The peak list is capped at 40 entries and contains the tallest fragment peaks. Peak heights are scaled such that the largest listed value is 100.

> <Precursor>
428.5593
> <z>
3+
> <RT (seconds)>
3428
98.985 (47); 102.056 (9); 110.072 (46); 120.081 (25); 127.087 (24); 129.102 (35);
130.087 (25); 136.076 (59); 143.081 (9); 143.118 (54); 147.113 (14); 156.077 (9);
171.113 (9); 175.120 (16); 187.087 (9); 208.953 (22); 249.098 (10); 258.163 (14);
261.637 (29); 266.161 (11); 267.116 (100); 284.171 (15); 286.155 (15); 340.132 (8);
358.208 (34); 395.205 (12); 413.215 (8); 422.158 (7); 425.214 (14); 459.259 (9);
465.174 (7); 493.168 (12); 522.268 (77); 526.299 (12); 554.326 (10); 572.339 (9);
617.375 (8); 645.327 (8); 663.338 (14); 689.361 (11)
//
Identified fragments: y1 175.120 | y3 425.214 | y4 522.268 | y4^2+ 261.637 | b5 663.338 | b5-H2O 645.327 | int(YEE) 422.158 | Imm-E 102.056 | Imm-Y 136.076
Rank 1: KLYEEVPSYR - 90%
Precursor mass error: +0.2 ppm; Backbone bonds with an ion: 4 of 9; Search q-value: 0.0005; Measured neutral mass: 1282.656 Da; Order not fixed by the main ion series: K1-E5, S8-Y9

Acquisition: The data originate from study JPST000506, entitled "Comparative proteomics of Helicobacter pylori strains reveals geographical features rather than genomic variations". Experimental condition: organism: Helicobacter pylori. Digestion was done with trypsin.